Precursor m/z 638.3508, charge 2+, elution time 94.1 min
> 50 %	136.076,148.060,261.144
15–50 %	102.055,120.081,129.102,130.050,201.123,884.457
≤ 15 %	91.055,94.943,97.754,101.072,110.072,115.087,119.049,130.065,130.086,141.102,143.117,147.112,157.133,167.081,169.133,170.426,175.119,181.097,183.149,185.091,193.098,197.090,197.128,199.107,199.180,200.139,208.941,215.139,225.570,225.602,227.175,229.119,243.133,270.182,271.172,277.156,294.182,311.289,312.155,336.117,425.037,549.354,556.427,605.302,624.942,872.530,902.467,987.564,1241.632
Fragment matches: [(102.055, "E immonium"), (130.050, "y1-H2O"), (136.076, "Y immonium"), (148.060, "y1"), (169.133, "int. VP-CO"), (181.097, "int. PT-H2O"), (197.128, "int. VP"), (199.107, "int. PT"), (199.180, "int. IL-CO"), (215.139, "int. TI"), (227.175, "int. IL"), (243.133, "y2-H2O"), (261.144, "y2"), (277.156, "int. YI"), (336.117, "b3"), (605.302, "b5"), (884.457, "b8-H2O"), (902.467, "b8")]
Assignment: DGYIRVPTILE
Probability: 0.99
Lower-ranked matches: none
Molecular formula: C58H94N14O18
Calculated mass: 1274.6871 Da
Bond coverage: 5 of 10
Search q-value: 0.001
Source protein: Aspartyl/glutamyl-tRNA(Asn/Gln) amidotransferase subunit C (gatC, A0A0B6AH07)

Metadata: The sample comes from Priestia megaterium NBRC 15308 = ATCC 14581. Sample conditions: strain: NBRC 15308 (ATCC 14581). Digested with trypsin. Tandem mass spectra were obtained on Q Exactive.